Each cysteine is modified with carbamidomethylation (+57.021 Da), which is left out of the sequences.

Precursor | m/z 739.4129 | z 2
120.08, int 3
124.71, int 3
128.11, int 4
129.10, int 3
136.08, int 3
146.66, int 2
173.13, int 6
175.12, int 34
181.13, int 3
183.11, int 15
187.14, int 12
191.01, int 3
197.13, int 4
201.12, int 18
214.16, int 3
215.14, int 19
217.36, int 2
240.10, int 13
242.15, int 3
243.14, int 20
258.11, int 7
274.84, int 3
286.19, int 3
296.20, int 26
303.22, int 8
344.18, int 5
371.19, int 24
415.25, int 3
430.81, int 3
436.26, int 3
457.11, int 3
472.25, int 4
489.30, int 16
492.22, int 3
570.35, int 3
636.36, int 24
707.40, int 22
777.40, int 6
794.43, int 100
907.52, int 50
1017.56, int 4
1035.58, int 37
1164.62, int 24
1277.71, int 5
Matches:
1. VTLEQISAFWKR | 99%
Mods: none
Calculated mass: 1476.8089 Da
Error: +1.6 ppm
Precursor neutral mass: 1476.811 Da
Fragment assignments: y1 = 175.12, y2 = 303.22, y3 = 489.30, y4 = 636.36, y5 = 707.40, y6 = 794.43, y7 = 907.52, y8 = 1035.58, y9 = 1164.62, y10 = 1277.71, b2 = 201.12, y2-17 = 286.19, y6-17 = 777.40, y8-18 = 1017.56, b2-18 = 183.11, b3-18 = 296.20, a2 = 173.13, internal-TL-28 = 187.14, internal-TL-18 = 197.13, internal-QI-28 = 214.16, internal-TL = 215.14, internal-EQ-18 = 240.10, internal-QI = 242.15, internal-LE = 243.14, internal-EQ = 258.11, internal-LEQ = 371.19, internal-SAFW = 492.22, imm(F) = 120.08

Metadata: The biological source of the sample is Homo sapiens. Enzyme used for proteolysis: trypsin. The method of fragmentation was HCD.